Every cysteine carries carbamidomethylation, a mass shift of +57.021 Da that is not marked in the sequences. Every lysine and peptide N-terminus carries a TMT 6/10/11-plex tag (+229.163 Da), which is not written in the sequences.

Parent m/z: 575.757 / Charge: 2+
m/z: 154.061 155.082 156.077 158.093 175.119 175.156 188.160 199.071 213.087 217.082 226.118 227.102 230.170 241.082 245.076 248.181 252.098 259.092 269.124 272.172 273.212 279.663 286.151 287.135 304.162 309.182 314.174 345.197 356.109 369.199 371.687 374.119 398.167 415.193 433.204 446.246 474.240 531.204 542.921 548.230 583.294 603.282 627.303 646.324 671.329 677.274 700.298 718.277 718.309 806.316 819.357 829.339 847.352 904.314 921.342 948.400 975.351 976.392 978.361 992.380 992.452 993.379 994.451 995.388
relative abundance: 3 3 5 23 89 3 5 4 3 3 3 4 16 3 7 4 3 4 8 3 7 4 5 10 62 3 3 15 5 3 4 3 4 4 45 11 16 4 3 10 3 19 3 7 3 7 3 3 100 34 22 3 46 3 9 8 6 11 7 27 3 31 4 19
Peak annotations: 175.119 = y1 +R; 304.162 = y2 +E; 433.204 = y3 +E; 548.230 = y4 +D; 677.274 = y5 +E; 806.316 = y6 +E; 345.197 = b1 +D; 474.240 = b2 +E; 603.282 = b3 +E; 718.309 = b4 +D; 847.352 = b5 +E; 976.392 = b6 +E; 158.093 = y1-NH3; 286.151 = y2-H2O; 287.135 = y2-NH3; 415.193 = y3-H2O; 531.204 = y4-NH3; 700.298 = b4-H2O; 829.339 = b5-H2O; 446.246 = a2; 819.357 = a5; 948.400 = a6; 217.082 = internal ED-CO; 241.082 = internal EE-H2O; 245.076 = internal ED; 259.092 = internal EE; 356.109 = internal EED-H2O; 374.119 = internal EED; 230.170 = intact tag
Potential peptides:
  DEEDEER [99%]
PTMs: only the fixed ones
Molecular formula: C42[13C]4H72N11[15N]O22
Monoisotopic mass: 1149.4989 Da
Precursor neutral mass: 1149.499 Da

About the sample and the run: Origin (species): Homo sapiens. SP3 cleanup, LysC/trypsin digestion, TMT-11plex labelling with pervanadate-treated pTyr booster channel; SH2-superbinder pTyr enrichment then Ti4+-IMAC pSer/pThr enrichment; high-pH reversed-phase fractionation; nanoLC C18 on a Q Exactive Plus in DDA mode. Conditions of this sample: material: cells; medium: IMDM with GlutaMAX and 10% fetal bovine serum; extract: pSer/pThr phosphopeptides (Ti4+-IMAC). The peptides come from proteins digested with trypsin. Precursors were fragmented using HCD; instrument: Q Exactive Plus.